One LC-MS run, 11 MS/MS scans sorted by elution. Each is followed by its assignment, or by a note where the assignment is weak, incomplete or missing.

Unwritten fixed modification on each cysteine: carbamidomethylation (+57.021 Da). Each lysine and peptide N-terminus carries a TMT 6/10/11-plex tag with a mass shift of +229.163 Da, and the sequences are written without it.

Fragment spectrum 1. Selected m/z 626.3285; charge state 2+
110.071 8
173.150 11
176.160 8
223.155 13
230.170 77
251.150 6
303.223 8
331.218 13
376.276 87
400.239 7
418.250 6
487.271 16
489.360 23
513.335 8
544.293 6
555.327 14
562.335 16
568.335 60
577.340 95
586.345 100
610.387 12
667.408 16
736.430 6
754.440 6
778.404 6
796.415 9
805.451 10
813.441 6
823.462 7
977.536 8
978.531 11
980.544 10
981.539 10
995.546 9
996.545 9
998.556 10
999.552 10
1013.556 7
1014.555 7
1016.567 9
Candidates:
  TSS(+79.97)GPHK (confidence 0.75)
  TS(+79.97)SGPHK (confidence 0.25)
Positional isomers that this scan does not fully resolve.
Organism: Plasmodium falciparum | Observed mass: 1250.642 Da
Marked peaks under the best match: {"110.071": "immonium H", "230.170": "whole tag", "303.223": "a1", "331.218": "b1", "376.276": "y1", "400.239": "b2-H2O", "418.250": "b2", "487.271": "b3-H3PO4", "513.335": "y2", "544.293": "b4-H3PO4", "577.340": "parent-H3PO4 2+", "610.387": "y3", "667.408": "y4", "736.430": "y5-H3PO4", "778.404": "b6-H3PO4", "823.462": "y6-H3PO4"}

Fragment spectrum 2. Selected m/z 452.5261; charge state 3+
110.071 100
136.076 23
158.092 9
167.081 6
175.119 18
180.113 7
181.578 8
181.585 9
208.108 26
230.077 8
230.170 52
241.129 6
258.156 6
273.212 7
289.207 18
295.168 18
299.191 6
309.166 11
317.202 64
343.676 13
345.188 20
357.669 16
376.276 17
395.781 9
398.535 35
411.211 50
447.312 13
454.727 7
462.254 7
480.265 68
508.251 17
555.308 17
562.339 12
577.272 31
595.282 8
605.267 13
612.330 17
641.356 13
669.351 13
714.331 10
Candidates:
  SYHS(+79.97)YSM(+15.99)R (confidence 0.90)
  SYHSY(+79.97)SM(+15.99)R (confidence 0.05)
Positional isomers that this scan does not fully resolve.
Error: -1.1 ppm | Matched intensity: 53% | Organism: Plasmodium falciparum | Observed mass: 1354.556 Da
Marked peaks under the best match: {"110.071": "immonium H", "136.076": "immonium Y", "158.092": "y1-NH3", "175.119": "y1", "230.170": "whole tag", "258.156": "y2-CH4SO", "289.207": "a1", "309.166": "b3 2+", "317.202": "b1", "343.676": "b4-H3PO4 2+", "345.188": "y3-CH4SO", "462.254": "b2-H2O", "480.265": "b2", "508.251": "y4-CH4SO"}

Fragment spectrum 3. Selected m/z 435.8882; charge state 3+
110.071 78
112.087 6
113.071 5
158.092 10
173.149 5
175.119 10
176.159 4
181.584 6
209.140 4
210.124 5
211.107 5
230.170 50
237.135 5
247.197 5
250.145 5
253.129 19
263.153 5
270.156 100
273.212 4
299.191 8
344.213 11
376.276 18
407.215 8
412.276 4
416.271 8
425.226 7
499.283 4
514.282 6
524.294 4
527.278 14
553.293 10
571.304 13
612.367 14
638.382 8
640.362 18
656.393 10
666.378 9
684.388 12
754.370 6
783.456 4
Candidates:
  S(+79.97)LGEM(+15.99)SK (confidence 0.65)
  SLGEM(+15.99)S(+79.97)K (confidence 0.20)
Positional isomers that this scan does not fully resolve.
Organism: Plasmodium falciparum | Observed mass: 1304.643 Da
Marked peaks under the best match: {"230.170": "whole tag", "376.276": "y1", "412.276": "b2-H3PO4"}

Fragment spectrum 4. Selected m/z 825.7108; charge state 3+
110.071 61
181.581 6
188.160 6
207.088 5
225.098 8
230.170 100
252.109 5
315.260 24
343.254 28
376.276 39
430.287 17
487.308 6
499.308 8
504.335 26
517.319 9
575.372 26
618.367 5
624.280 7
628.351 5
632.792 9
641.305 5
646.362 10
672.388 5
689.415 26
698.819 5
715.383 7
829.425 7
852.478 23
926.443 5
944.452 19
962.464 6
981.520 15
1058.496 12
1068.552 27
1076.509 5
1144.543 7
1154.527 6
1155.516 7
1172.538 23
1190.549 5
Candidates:
  ISSES(+79.97)NDNNHSEYNAQK (confidence 0.98)
Error: -0.4 ppm | Matched intensity: 88% | Organism: Plasmodium falciparum | Observed mass: 2474.111 Da
Marked peaks: {"110.071": "immonium H", "207.088": "int(HS-H2O)", "225.098": "int(HS)", "230.170": "whole tag", "252.109": "int(NH)", "315.260": "a1", "343.254": "b1", "376.276": "y1", "430.287": "b2", "487.308": "y2-NH3", "499.308": "b3-H2O", "504.335": "y2", "517.319": "b3", "575.372": "y3", "618.367": "a4", "628.351": "b4-H2O", "646.362": "b4", "672.388": "y4-NH3", "689.415": "y4", "698.819": "b11-H3PO4 2+", "715.383": "b5-H3PO4", "829.425": "b6-H3PO4", "852.478": "y5", "944.452": "b7-H3PO4", "981.520": "y6", "1058.496": "b8-H3PO4", "1068.552": "y7", "1172.538": "b9-H3PO4"}

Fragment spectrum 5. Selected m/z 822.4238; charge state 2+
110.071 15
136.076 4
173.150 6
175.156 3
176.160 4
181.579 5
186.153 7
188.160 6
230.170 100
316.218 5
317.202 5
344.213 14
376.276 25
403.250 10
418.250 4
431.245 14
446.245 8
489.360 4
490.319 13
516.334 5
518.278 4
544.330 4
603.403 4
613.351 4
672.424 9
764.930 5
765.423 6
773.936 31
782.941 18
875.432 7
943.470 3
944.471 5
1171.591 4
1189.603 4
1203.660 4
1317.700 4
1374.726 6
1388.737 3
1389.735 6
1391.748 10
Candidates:
  NSIS(+79.97)SENLNK (confidence 0.55)
  NSISS(+79.97)ENLNK (confidence 0.40)
Positional isomers that this scan does not fully resolve.
Organism: Plasmodium falciparum | Observed mass: 1642.833 Da
Marked peaks under the best match: {"230.170": "whole tag", "316.218": "a1", "344.213": "b1", "376.276": "y1", "403.250": "a2", "431.245": "b2", "490.319": "y2", "516.334": "a3", "544.330": "b3", "603.403": "y3", "613.351": "b4-H3PO4", "943.470": "b7-H3PO4"}

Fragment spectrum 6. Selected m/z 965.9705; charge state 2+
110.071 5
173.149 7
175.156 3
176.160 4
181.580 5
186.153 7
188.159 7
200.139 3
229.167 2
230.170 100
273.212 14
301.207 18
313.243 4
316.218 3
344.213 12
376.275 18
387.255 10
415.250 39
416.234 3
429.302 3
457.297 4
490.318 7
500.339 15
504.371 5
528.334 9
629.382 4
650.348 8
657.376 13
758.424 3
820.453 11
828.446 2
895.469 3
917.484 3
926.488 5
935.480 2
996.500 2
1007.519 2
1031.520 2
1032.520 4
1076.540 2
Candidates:
  ANIETS(+79.97)ADGLCNK (confidence 0.95)
Error: -0.4 ppm | Matched intensity: 72% | Organism: Plasmodium falciparum | Observed mass: 1929.926 Da
Marked peaks: {"230.170": "whole tag", "273.212": "a1", "301.207": "b1", "376.275": "y1", "387.255": "a2", "415.250": "b2", "490.318": "y2", "500.339": "a3", "528.334": "b3", "629.382": "a4", "650.348": "y3", "657.376": "b4", "758.424": "b5", "820.453": "y5", "935.480": "y6"}

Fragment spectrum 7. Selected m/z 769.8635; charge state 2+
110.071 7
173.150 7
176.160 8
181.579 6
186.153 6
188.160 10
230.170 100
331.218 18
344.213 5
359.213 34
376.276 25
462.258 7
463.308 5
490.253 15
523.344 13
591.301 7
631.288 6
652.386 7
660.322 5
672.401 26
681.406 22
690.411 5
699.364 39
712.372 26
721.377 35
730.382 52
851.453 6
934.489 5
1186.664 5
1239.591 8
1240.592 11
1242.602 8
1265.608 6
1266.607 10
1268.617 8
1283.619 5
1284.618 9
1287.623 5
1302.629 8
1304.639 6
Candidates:
  EMTS(+79.97)EEFK (confidence 0.95)
Error: -1.1 ppm | Matched intensity: 39% | Organism: Plasmodium falciparum | Observed mass: 1537.712 Da
Marked peaks: {"230.170": "whole tag", "331.218": "a1", "359.213": "b1", "376.276": "y1", "462.258": "a2", "490.253": "b2", "523.344": "y2", "591.301": "b3", "652.386": "y3", "660.322": "b4-H3PO4"}

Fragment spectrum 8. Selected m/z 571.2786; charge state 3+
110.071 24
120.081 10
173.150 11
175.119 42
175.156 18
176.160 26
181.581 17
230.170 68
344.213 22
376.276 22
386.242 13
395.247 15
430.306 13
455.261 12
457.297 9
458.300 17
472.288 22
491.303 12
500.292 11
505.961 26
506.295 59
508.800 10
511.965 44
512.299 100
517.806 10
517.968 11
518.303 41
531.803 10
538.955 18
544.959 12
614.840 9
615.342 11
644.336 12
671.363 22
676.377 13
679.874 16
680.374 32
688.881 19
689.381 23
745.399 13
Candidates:
  S(+79.97)KDS(+79.97)GFPSIR (confidence 0.90)
Error: -0.5 ppm | Matched intensity: 22% | Organism: Plasmodium falciparum | Observed mass: 1710.814 Da
Marked peaks: {"120.081": "immonium F", "175.119": "y1", "230.170": "whole tag", "386.242": "b3-H3PO4 2+", "455.261": "y4-NH3", "472.288": "y4", "676.377": "y6", "745.399": "y7-H3PO4"}

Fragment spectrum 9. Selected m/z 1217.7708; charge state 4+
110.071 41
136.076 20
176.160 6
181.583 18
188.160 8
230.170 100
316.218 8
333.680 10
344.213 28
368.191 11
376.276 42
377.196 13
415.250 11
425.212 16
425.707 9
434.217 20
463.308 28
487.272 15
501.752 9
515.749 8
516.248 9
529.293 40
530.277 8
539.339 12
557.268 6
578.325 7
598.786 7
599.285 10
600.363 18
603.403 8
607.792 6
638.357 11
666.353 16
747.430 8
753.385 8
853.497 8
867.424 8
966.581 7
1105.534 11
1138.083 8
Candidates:
  NANHSNYT(+79.97)TAQATTNGYEAIGENTFEHGTS(+79.97)FENCFHSK (confidence 0.20)
  NANHSNYT(+79.97)TAQATTNGYEAIGENTFEHGT(+79.97)SFENCFHSK (confidence 0.10)
  NANHSNYT(+79.97)TAQATTNGYEAIGENT(+79.97)FEHGTSFENCFHSK (confidence 0.10)
  NANHSNYT(+79.97)TAQAT(+79.97)TNGYEAIGENTFEHGTSFENCFHSK (confidence 0.10)
Positional isomers that this scan does not fully resolve.
Observed mass: 4867.054 Da
Marked peaks under the best match: {"110.071": "immonium H", "136.076": "immonium Y", "230.170": "whole tag", "316.218": "a1", "333.680": "b4 2+", "344.213": "b1", "368.191": "b5-H2O 2+", "376.276": "y1", "377.196": "b5 2+", "415.250": "b2", "425.212": "b6-H2O 2+", "425.707": "b6-NH3 2+", "434.217": "b6 2+", "463.308": "y2", "515.749": "b7 2+", "516.248": "b7 2+ 13C", "529.293": "b3", "557.268": "b8-H3PO4 2+", "600.363": "y3", "607.792": "b9-H3PO4 2+", "638.357": "a4", "666.353": "b4", "747.430": "y4", "753.385": "b5", "867.424": "b6"}

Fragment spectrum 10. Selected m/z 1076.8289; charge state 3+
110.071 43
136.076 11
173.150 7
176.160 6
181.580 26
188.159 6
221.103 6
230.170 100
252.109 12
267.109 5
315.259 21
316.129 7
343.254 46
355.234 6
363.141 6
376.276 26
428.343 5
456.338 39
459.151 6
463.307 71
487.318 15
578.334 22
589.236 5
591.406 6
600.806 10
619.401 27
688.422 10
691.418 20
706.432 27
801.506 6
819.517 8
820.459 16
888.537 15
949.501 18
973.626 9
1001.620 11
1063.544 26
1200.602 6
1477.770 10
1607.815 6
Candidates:
  LLYSIS(+79.97)LES(+79.97)YDEPEHNEELDSK (confidence 0.65)
  LLYSIS(+79.97)LESY(+79.97)DEPEHNEELDSK (confidence 0.25)
Positional isomers that this scan does not fully resolve.
Organism: Plasmodium falciparum | Observed mass: 3227.465 Da
Marked peaks under the best match: {"110.071": "immonium H", "136.076": "immonium Y", "230.170": "whole tag", "252.109": "int(HN)", "267.109": "int(EH)", "315.259": "a1", "343.254": "b1", "376.276": "y1", "428.343": "a2", "456.338": "b2", "463.307": "y2", "578.334": "y3", "591.406": "a3", "600.806": "y8 2+", "619.401": "b3", "688.422": "b4-H2O", "691.418": "y4", "706.432": "b4", "801.506": "b5-H2O", "819.517": "b5", "820.459": "y5", "888.537": "b6-H3PO4", "949.501": "y6", "1001.620": "b7-H3PO4", "1063.544": "y7", "1200.602": "y8"}

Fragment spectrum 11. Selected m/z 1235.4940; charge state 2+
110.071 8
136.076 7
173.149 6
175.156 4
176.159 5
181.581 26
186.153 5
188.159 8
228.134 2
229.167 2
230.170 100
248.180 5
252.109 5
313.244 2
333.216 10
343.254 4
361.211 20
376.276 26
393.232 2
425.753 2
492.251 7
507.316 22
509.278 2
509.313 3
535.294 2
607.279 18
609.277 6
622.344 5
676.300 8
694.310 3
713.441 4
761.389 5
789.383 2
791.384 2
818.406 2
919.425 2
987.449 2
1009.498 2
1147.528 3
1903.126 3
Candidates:
  MMDSLES(+79.97)Y(+79.97)DCNLDMK (confidence 0.65)
  MMDS(+79.97)LES(+79.97)YDCNLDMK (confidence 0.25)
  MMDS(+79.97)LESY(+79.97)DCNLDMK (confidence 0.10)
Positional isomers that this scan does not fully resolve.
Organism: Plasmodium falciparum | Observed mass: 2468.973 Da
Marked peaks under the best match: {"136.076": "immonium Y", "230.170": "whole tag", "333.216": "a1", "361.211": "b1", "376.276": "y1", "492.251": "b2", "507.316": "y2", "607.279": "b3", "622.344": "y3", "676.300": "b4-H2O", "694.310": "b4", "789.383": "b5-H2O", "1009.498": "y6"}

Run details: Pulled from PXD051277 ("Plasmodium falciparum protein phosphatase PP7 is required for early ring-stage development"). Derived from Plasmodium falciparum 3D7. Experimental condition: strain: 3D7 DiCre PP7-HA:loxP; material: schizonts (saponin-lysed parasite pellet); medium: RPMI 1640 with Albumax II in human erythrocytes; extract: SMOAC phosphopeptide enrichment, basic reversed-phase fractionation; tmt channels: vehicle (DMSO) vs rapamycin-induced PP7 disruption, 5 each; fraction: fraction 4. Peptides were produced with trypsin as the protease. The spectra come from Orbitrap Eclipse, and fragmentation was by HCD.